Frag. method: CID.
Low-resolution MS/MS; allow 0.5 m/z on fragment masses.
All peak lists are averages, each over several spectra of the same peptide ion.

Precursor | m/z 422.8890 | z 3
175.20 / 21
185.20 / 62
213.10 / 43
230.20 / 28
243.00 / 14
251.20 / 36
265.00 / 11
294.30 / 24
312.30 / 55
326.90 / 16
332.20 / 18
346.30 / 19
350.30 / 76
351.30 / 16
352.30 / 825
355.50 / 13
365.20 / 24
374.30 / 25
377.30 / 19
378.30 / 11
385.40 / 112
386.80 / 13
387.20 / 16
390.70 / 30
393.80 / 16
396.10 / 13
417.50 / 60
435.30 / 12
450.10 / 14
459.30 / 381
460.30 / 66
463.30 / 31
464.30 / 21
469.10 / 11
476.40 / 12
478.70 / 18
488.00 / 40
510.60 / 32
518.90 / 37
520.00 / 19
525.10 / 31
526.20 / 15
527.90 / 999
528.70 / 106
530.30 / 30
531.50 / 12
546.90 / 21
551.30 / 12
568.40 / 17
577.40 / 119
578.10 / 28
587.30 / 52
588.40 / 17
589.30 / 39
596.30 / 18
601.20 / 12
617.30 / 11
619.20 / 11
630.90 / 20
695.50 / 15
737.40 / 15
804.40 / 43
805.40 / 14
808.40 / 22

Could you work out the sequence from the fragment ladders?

From precursor m/z 422.8890 and charge 3+, the neutral mass comes to 1265.645 Da.

Reading from the C-terminal end, the y series starts at water plus a proton (19.018):
y1 175.20: +156.18 = R
y2 312.30: +137.10 = H
y3 459.30: +147.00 = F
y4 530.30: +71.00 = A
y5 587.30: +57.00 = G
y7 804.40: +217.10 = tentatively C + N, order unknown
Delta mass, final y ion to intact peptide (MH+): 462.25 = a gap of unknown composition

Reading the b ions from the N-terminus, with a proton (1.007) as the start:
b2 213.10: +212.09 = tentatively D + P, or L/I + V, order unknown
b3 350.30: +137.20 = H
b4 463.30: +113.00 = L/I
b? 808.40: +345.10 = a gap of unknown composition
MH+ - H2O - last b ion: 440.24 = a gap of unknown composition

From these steps alone: {212.09}HL{217.10}GAFHR. Any L could be I.

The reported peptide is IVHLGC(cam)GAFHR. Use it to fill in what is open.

The gap of 212.09 is IV, calculated 212.152.
The gap of 217.10 is GC(cam), calculated 217.052.
Total: 1265.645 Da calculated, 1265.645 Da from the precursor.

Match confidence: 99%
Labelled peaks:
175.20 → y1
185.20 → a2
213.10 → b2
230.20 → y3++
312.30 → y2
350.30 → b3
351.30 → b3 M+1
352.30 → y9+++
374.30 → y6++
385.40 → y10+++
459.30 → y3
460.30 → y3 M+1
463.30 → b4
527.90 → y9++
530.30 → y4
546.90 → b10++
577.40 → y10++
587.30 → y5
588.40 → y5 M+1
804.40 → y7
805.40 → y7 M+1
808.40 → b8